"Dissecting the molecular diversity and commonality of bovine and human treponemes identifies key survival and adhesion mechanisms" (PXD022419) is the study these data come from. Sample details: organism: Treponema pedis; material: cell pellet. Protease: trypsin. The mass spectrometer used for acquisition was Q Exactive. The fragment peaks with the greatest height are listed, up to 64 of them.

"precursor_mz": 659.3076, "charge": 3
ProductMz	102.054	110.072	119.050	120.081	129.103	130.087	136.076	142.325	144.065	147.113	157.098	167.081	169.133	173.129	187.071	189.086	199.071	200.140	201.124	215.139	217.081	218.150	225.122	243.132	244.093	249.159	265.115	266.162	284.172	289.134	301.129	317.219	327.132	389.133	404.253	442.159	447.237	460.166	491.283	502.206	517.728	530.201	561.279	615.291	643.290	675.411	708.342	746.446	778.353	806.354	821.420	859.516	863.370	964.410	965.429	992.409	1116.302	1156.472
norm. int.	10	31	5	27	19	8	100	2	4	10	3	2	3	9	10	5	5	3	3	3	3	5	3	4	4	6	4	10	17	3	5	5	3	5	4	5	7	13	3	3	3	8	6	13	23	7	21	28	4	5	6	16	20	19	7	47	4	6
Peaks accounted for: 136.08 = immonium Y; 992.41 = b8; 110.07 = immonium H; 120.08 = immonium F; 643.29 = b5; 708.34 = y5; 863.37 = b7; 129.10 = y1-18; 284.17 = y2; 615.29 = a5; 147.11 = y1; 266.16 = y2-18; 187.07 = int. GE; 102.05 = immonium E; 530.20 = b4; 130.09 = y1-17; 447.24 = y3; 821.42 = y6; 561.28 = y4; 301.13 = int. YH; 806.35 = b6; 778.35 = a6; 502.21 = a4; 215.14 = int. TI
Sequence: C[Pyro-carbamidomethyl]RETIYGEYIFNYHK - 0.70; something else - 0.30